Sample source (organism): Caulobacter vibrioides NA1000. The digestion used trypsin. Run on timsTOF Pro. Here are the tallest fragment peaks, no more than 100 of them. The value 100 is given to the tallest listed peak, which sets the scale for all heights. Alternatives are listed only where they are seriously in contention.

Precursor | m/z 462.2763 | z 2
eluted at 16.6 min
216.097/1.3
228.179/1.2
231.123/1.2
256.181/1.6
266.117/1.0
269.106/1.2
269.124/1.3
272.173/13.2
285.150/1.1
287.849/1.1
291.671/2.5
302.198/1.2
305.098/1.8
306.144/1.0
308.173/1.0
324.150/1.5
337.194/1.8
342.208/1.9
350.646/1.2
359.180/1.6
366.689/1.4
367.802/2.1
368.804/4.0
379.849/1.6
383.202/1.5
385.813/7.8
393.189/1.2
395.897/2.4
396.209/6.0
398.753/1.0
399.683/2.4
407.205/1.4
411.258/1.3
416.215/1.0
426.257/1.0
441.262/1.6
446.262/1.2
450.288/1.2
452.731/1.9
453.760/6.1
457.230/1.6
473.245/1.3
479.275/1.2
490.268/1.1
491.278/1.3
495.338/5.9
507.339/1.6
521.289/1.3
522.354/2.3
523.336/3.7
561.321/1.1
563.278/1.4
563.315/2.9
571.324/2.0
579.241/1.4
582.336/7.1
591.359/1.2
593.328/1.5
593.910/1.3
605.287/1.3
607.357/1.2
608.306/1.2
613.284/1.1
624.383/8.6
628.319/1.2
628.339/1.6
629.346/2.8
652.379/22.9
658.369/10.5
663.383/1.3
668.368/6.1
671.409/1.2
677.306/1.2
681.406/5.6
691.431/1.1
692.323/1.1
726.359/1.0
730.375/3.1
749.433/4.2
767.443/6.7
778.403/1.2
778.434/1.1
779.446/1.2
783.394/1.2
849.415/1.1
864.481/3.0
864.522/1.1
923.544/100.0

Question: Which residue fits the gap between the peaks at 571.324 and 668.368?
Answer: A difference of 97.044 is observed; it matches proline (P), residue mass 97.053.

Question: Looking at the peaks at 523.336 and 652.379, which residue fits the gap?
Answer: The step is 129.043; glutamate (E) has residue mass 129.043 and matches it.

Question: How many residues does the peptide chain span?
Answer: A total of 8 residues.

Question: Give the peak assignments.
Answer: y2 +PR (272.17) | y5 +GLE (571.32) | y6 +P (668.37) | y7 +V (767.44) | b2 +RV (256.18) | b5 +PGL (523.34) | b6 +E (652.38) | b7 +P (749.43) | y3-H2O (383.20) | a2 (228.18) | a5 (495.34) | a6 (624.38) | precursor-NH3²⁺ (453.76) | precursor (923.54)

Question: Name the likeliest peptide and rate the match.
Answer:
  RVPGLEPR, 0.99

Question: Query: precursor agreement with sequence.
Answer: Using the theoretical m/z of 462.2747, one obtains an error of +3.5 ppm.